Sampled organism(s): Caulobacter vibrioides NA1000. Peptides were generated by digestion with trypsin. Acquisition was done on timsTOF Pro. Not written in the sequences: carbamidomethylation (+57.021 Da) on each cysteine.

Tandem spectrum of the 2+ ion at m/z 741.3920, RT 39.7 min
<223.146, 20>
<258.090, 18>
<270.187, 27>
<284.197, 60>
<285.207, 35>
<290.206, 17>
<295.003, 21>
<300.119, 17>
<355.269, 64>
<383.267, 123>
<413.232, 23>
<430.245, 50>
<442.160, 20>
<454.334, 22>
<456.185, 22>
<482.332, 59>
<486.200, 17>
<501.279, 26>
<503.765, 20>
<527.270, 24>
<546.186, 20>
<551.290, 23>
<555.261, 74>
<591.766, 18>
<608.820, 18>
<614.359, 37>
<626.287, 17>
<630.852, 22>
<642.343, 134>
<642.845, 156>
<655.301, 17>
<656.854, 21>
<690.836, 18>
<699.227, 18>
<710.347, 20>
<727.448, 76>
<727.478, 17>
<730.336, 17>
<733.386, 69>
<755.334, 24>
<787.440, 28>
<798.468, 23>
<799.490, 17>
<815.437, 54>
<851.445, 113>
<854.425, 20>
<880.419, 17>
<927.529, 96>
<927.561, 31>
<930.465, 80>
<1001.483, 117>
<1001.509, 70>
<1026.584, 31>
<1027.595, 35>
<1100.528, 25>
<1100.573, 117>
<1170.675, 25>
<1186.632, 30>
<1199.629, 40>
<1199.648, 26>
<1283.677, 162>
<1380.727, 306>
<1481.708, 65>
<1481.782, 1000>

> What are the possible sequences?
  TPPCVEAILASPAR | 0.99

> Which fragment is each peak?
y4: 430.245
y5: 501.279
y6: 614.359
y7: 727.448
y8: 798.468
y9: 927.529
y10: 1026.584
y11: 1186.632
y12: 1283.677
y12^2+: 642.343
y13: 1380.727
b4: 456.185
b5: 555.261
b7: 755.334
precursor: 1481.782
PCVE internal: 486.200
y12^2+ isotope: 642.845
y10 isotope: 1027.595
Probably mixed in: AVLVVADNDNALLR/2 at m/z 741.92, with b3 284.197, b4 383.267, b5 482.332, y7 815.437, y8 930.465, y10 1100.573